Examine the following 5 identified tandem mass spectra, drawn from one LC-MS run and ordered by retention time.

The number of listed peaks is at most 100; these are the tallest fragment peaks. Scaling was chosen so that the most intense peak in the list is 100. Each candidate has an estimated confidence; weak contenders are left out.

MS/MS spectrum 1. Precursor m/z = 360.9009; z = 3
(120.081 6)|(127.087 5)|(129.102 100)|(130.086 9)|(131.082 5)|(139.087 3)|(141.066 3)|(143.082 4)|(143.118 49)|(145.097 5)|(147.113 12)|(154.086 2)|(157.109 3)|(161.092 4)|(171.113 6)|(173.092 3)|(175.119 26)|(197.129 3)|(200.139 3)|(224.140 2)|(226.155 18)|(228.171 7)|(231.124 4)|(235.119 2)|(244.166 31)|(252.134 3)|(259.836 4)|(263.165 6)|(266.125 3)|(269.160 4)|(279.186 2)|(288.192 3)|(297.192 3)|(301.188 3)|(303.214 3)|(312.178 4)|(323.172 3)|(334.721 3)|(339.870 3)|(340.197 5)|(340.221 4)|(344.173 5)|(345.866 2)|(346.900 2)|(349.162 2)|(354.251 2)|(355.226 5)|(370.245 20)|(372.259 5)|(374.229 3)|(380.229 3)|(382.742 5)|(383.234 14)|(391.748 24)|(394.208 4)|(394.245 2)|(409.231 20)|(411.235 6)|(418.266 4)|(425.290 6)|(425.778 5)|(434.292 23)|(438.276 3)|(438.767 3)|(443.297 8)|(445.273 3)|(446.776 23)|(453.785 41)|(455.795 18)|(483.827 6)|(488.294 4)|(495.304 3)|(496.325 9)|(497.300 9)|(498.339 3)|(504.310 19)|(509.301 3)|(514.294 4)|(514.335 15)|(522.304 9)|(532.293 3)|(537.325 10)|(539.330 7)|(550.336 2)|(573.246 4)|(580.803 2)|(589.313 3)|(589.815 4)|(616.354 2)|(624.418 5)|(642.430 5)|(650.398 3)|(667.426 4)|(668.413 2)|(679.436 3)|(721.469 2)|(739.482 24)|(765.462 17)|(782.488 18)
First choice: [Carbamyl]-AVKPKAAKPK
Confidence: very strong, 99%
Labelled peaks: 147.113 is y1, 244.166 is y2, 372.259 is y3, 443.297 is y4, 514.335 is y5, 642.430 is y6, 739.482 is y7, 370.245 is y7^2, 434.292 is y8^2, 483.827 is y9^2, 355.226 is b7^2, 129.102 is y1-H2O, 130.086 is y1-NH3, 226.155 is y2-H2O, 354.251 is y3-H2O, 425.290 is y4-H2O, 425.778 is y8-NH3^2, 550.336 is b5-NH3, 297.192 is int PKA, 496.325 is int PKAAK

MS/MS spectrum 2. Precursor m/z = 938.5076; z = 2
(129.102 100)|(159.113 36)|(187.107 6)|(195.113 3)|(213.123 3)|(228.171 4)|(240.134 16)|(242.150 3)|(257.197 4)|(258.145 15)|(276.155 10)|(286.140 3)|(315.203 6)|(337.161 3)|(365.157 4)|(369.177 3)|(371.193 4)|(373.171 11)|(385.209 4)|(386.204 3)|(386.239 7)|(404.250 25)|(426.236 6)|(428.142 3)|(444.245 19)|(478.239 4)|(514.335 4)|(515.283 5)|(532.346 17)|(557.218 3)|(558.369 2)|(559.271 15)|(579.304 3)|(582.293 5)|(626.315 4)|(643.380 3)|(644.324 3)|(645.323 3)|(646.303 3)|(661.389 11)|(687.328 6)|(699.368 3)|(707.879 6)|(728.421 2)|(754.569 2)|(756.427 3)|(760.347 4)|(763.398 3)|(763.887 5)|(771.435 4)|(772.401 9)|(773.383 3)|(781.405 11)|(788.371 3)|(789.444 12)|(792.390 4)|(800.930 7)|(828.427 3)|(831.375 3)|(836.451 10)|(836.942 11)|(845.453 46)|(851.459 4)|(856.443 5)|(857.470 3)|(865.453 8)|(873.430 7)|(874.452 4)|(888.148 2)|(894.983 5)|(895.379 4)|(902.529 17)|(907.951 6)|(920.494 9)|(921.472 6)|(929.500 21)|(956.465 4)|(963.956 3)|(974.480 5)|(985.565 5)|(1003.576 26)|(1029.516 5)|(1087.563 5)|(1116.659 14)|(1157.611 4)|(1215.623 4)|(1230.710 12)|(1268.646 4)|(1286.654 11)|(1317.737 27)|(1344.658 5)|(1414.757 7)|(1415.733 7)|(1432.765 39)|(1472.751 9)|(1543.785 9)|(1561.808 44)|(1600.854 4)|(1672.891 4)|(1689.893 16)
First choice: SVKEDSNLTLQEKKEK
Confidence: very strong, 99%
Labelled peaks: 276.155 is y2, 404.250 is y3, 532.346 is y4, 661.389 is y5, 789.444 is y6, 902.529 is y7, 1003.576 is y8, 1116.659 is y9, 1230.710 is y10, 1317.737 is y11, 1432.765 is y12, 1561.808 is y13, 781.405 is y13^2, 1689.893 is y14, 845.453 is y14^2, 894.983 is y15^2, 187.107 is b2, 315.203 is b3, 444.245 is b4, 559.271 is b5, 646.303 is b6, 760.347 is b7, 873.430 is b8, 974.480 is b9, 1087.563 is b10, 1215.623 is b11, 1344.658 is b12, 1472.751 is b13, 1600.854 is b14, 800.930 is b14^2, 865.453 is b15^2, 129.102 is y1-H2O, 258.145 is y2-H2O, 386.239 is y3-H2O, 514.335 is y4-H2O, 643.380 is y5-H2O, 771.435 is y6-H2O, 985.565 is y8-H2O, 1414.757 is y12-H2O, 1415.733 is y12-NH3, 707.879 is y12-H2O^2, 1543.785 is y13-H2O, 772.401 is y13-H2O^2, 836.451 is y14-H2O^2, 836.942 is y14-NH3^2, 426.236 is b4-H2O, 956.465 is b9-H2O, 856.443 is b15-H2O^2, 159.113 is a2, 929.500 is p-H2O^2, 228.171 is int VK, 242.150 is int LQ, 257.197 is int KK, 371.193 is int LQE, 373.171 is int KED, 386.204 is int QEK, 515.283 is int EKKE

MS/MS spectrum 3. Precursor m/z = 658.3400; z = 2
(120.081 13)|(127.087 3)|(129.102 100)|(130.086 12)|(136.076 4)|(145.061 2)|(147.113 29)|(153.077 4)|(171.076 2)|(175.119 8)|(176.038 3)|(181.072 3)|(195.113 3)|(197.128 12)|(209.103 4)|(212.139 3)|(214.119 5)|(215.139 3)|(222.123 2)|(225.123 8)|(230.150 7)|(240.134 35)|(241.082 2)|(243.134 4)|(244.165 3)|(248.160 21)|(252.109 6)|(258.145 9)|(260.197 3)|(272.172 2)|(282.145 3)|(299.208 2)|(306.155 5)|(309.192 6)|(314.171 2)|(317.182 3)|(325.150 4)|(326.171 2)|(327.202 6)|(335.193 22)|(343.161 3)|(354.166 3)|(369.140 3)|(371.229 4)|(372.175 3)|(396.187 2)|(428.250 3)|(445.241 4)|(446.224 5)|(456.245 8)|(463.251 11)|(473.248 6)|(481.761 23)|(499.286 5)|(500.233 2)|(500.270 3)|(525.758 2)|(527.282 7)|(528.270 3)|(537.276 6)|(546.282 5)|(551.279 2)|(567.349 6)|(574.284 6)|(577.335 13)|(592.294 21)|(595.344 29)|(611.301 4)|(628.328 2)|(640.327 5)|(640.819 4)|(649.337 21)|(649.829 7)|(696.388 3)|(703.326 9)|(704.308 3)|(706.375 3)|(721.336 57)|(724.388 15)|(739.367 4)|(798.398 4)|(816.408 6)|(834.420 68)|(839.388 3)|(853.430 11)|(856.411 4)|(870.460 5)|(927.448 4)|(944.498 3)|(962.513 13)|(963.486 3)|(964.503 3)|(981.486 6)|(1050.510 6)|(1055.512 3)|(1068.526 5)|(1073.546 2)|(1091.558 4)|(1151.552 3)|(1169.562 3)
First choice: [Gln->pyro-Glu]-QLEKLEEQSTK
Confidence: very strong, 99%
Labelled peaks: 147.113 is y1, 248.160 is y2, 335.193 is y3, 463.251 is y4, 592.294 is y5, 721.336 is y6, 834.420 is y7, 962.513 is y8, 481.761 is y8^2, 1091.558 is y9, 546.282 is y9^2, 225.123 is b2, 354.166 is b3, 595.344 is b5, 724.388 is b6, 853.430 is b7, 981.486 is b8, 1068.526 is b9, 1169.562 is b10, 129.102 is y1-H2O, 130.086 is y1-NH3, 230.150 is y2-H2O, 317.182 is y3-H2O, 445.241 is y4-H2O, 446.224 is y4-NH3, 574.284 is y5-H2O, 703.326 is y6-H2O, 704.308 is y6-NH3, 816.408 is y7-H2O, 944.498 is y8-H2O, 473.248 is y8-NH3^2, 1073.546 is y9-H2O, 537.276 is y9-H2O^2, 577.335 is b5-H2O, 706.375 is b6-H2O, 963.486 is b8-H2O, 1050.510 is b9-H2O, 525.758 is b9-H2O^2, 1151.552 is b10-H2O, 197.128 is a2, 326.171 is a3, 567.349 is a5, 696.388 is a6, 649.337 is p-H2O^2, 649.829 is p-NH3^2, 215.139 is int LE-CO, 240.134 is int EK-H2O, 243.134 is int LE, 258.145 is int EK, 371.229 is int LEK, 372.175 is int LEE, 500.233 is int LEEQ, 500.270 is int EKLE

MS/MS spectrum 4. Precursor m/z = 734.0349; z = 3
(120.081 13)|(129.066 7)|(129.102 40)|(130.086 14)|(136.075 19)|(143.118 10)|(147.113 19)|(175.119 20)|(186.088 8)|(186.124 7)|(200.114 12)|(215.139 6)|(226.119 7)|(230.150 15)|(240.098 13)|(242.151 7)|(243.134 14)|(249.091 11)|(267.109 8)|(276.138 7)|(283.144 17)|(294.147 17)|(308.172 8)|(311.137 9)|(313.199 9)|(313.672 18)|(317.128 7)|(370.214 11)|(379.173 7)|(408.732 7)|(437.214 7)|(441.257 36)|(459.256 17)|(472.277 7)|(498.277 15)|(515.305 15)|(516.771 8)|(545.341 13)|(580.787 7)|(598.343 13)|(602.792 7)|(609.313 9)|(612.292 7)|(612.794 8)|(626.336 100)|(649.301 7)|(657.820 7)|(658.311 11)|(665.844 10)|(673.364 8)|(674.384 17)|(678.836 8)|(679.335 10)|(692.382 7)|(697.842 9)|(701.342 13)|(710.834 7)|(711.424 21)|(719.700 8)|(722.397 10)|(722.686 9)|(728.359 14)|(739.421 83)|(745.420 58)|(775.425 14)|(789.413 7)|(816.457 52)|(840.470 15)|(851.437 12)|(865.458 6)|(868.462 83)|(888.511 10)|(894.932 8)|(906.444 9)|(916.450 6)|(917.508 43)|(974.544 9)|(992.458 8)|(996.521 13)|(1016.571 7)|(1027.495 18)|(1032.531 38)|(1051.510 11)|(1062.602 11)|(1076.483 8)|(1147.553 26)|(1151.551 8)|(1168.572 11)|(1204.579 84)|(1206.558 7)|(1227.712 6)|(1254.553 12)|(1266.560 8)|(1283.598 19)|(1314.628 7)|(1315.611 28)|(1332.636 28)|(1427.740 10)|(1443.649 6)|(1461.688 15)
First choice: [Carbamyl]-RLQGQLEQGDDTAAERLEK
Confidence: very strong, 99%
Labelled peaks: 147.113 is y1, 545.341 is y4, 674.384 is y5, 745.420 is y6, 816.457 is y7, 408.732 is y7^2, 917.508 is y8, 459.256 is y8^2, 1032.531 is y9, 516.771 is y9^2, 1147.553 is y10, 1204.579 is y11, 602.792 is y11^2, 1332.636 is y12, 1461.688 is y13, 200.114 is b1, 313.199 is b2, 441.257 is b3, 498.277 is b4, 626.336 is b5, 313.672 is b5^2, 739.421 is b6, 370.214 is b6^2, 868.462 is b7, 996.521 is b8, 1168.572 is b10, 1283.598 is b11, 1027.495 is b18^2, 129.102 is y1-H2O, 130.086 is y1-NH3, 1314.628 is y12-H2O, 1315.611 is y12-NH3, 657.820 is y12-H2O^2, 658.311 is y12-NH3^2, 609.313 is b5-NH3, 722.397 is b6-NH3, 851.437 is b7-NH3, 1151.551 is b10-NH3, 1266.560 is b11-NH3, 598.343 is a5, 711.424 is a6, 840.470 is a7, 186.088 is int QG, 215.139 is int LE-CO, 242.151 is int LQ, 243.134 is int LE

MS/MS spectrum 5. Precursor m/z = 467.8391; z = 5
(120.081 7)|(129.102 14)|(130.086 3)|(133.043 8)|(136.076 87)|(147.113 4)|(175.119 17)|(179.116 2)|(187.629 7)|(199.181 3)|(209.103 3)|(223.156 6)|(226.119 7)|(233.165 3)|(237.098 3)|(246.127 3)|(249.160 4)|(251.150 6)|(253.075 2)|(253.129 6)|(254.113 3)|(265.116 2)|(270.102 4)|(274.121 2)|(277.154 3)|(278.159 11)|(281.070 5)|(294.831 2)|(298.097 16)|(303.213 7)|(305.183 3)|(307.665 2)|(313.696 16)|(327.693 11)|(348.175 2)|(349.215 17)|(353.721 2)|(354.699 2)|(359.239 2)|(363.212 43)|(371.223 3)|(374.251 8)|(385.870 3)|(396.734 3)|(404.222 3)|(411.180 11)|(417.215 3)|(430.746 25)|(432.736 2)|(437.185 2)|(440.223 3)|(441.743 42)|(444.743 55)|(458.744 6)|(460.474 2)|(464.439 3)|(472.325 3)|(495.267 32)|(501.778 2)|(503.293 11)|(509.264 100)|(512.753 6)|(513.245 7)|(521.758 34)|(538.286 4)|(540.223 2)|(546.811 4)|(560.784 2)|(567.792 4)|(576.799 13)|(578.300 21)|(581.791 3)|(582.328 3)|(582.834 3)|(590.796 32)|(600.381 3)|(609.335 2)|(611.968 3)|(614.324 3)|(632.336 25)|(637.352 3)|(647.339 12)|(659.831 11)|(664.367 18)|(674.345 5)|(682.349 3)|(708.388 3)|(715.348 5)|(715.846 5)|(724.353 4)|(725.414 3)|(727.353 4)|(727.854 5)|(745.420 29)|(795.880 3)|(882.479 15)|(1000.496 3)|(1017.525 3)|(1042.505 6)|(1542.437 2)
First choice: RRQNVAYEYLC[Carbamidomethyl]HLEEAKR
Confidence: very strong, 99%
Labelled peaks: 175.119 is y1, 303.213 is y2, 374.251 is y3, 187.629 is y3^2, 503.293 is y4, 632.336 is y5, 745.420 is y6, 882.479 is y7, 441.743 is y7^2, 294.831 is y7^3, 1042.505 is y8, 521.758 is y8^2, 348.175 is y8^3, 578.300 is y9^2, 385.870 is y9^3, 659.831 is y10^2, 440.223 is y10^3, 724.353 is y11^2, 278.159 is b4^2, 327.693 is b5^2, 725.414 is b6, 363.212 is b6^2, 444.743 is b7^2, 1017.525 is b8, 509.264 is b8^2, 590.796 is b9^2, 647.339 is b10^2, 727.353 is b11^2, 795.880 is b12^2, 179.116 is y3-NH3^2, 614.324 is y5-H2O, 307.665 is y5-H2O^2, 432.736 is y7-H2O^2, 512.753 is y8-H2O^2, 513.245 is y8-NH3^2, 715.348 is y11-H2O^2, 715.846 is y11-NH3^2, 538.286 is b4-NH3, 637.352 is b5-NH3, 708.388 is b6-NH3, 354.699 is b6-NH3^2, 1000.496 is b8-NH3, 581.791 is b9-H2O^2, 464.439 is p-NH3^5, 223.156 is int HL-CO, 246.127 is int LC[Carbamidomethyl]-CO, 249.160 is int YL-CO, 251.150 is int HL, 270.102 is int C[Carbamidomethyl]H-CO, 274.121 is int LC[Carbamidomethyl], 277.154 is int YL, 298.097 is int C[Carbamidomethyl]H, 411.180 is int LC[Carbamidomethyl]H, 437.185 is int YLC[Carbamidomethyl], 540.223 is int C[Carbamidomethyl]HLE, 133.043 is imm(C(cam)), 136.076 is imm(Y), 727.854 is b11^2+i

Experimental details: Sampled organism(s): Homo sapiens. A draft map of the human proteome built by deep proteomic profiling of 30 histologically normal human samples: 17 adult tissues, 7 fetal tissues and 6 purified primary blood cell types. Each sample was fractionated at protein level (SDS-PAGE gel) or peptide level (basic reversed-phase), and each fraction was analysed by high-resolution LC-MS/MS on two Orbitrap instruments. Recorded for this sample: clinical group: histologically normal; time: adult; material: natural killer cells; extract: basic reversed-phase peptide fractionation; method: basic reversed-phase fractionation, LTQ Orbitrap Elite; fraction: 01. Proteolytic enzyme: trypsin. Peptide fragmentation: HCD.